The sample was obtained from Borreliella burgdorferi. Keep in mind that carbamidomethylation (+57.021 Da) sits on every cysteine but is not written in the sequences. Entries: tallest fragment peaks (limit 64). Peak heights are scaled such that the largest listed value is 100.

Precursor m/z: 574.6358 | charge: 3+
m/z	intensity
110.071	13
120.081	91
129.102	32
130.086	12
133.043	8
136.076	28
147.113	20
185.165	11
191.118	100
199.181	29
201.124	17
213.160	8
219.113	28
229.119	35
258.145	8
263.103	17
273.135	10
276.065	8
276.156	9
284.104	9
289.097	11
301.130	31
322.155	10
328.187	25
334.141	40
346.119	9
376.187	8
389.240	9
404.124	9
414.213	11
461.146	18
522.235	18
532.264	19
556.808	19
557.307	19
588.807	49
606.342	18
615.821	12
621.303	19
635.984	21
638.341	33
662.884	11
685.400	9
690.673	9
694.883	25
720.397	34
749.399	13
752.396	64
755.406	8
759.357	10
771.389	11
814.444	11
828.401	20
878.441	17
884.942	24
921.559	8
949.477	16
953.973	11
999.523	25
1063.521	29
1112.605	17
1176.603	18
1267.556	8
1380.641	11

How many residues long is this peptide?
15 residues long.

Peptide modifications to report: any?
Yes, list oxidation on M14.

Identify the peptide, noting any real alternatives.
AFDLVLNAEKVAEM(ox)R
Reliability: secure

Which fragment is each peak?
a2+ (191.118) | immonium F (120.081) | y13++ (752.396) | y10++ (588.807) | b3+ (334.141) | int DL (229.119) | y13-CH4SO++ (720.397) | y11++ (638.341) | y9+ (1063.521) | b2+ (219.113) | int DLV (328.187) | y12++ (694.883) | y9-CH4SO+ (999.523) | y5-CH4SO+ (557.307) | y5+ (621.303) | y9++ (532.264) | y10-CH4SO++ (556.808) | y4+ (522.235) | y10+ (1176.603) | y11-CH4SO++ (606.342) | int DL-CO (201.124) | int FD (263.103) | y10-CH4SO+ (1112.605) | y7+ (878.441) | y8+ (949.477) | y6+ (749.399) | y7-CH4SO+ (814.444) | int LV-CO (185.165) | y12-CH4SO++ (662.884) | y2+ (322.155) | y6-CH4SO+ (685.400) | int FDL (376.187) | int LV (213.160) | b7-H2O+ (755.406) | int EK (258.145)